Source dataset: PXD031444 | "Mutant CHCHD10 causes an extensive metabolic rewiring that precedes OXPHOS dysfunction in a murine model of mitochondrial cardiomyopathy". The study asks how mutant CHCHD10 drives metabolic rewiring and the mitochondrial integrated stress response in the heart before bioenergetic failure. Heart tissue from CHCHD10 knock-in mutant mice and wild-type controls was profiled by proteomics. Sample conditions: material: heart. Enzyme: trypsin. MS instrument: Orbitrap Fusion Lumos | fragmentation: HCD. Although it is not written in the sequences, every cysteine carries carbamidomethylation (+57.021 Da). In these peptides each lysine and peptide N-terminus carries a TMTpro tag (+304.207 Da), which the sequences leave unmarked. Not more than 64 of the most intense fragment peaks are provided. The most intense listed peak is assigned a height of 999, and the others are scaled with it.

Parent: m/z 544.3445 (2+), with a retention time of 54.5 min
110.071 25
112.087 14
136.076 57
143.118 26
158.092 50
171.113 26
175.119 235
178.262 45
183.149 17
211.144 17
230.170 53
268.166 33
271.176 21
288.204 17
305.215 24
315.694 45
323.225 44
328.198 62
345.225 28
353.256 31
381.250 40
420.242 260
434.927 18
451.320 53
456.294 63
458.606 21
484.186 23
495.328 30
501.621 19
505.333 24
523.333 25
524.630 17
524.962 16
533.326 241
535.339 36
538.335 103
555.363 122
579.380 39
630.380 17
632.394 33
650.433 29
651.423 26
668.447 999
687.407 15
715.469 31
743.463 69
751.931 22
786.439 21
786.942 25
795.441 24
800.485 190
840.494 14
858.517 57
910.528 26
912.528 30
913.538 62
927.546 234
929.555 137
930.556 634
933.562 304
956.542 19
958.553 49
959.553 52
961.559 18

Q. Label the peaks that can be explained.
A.
112.087 imm R-NH3
143.118 int. LG-CO
158.092 y1-NH3
171.113 int. LG
175.119 y1
183.149 int. IP-CO
211.144 int. IP
268.166 int. PLG
271.176 y2-NH3
288.204 y2
305.215 cleaved tag
328.198 y3-NH3
345.225 y3
381.250 int. IPLG
420.242 b1
505.333 a2
533.326 b2
535.339 prec-H2O++
538.335 y5-NH3
555.363 y5
630.380 b3
651.423 y6-NH3
668.447 y6
715.469 a4
743.463 b4
800.485 b5

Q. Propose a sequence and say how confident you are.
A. DIPLGIR (confidence 99%)

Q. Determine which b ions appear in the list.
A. b1, b2, b3, b4 and b5.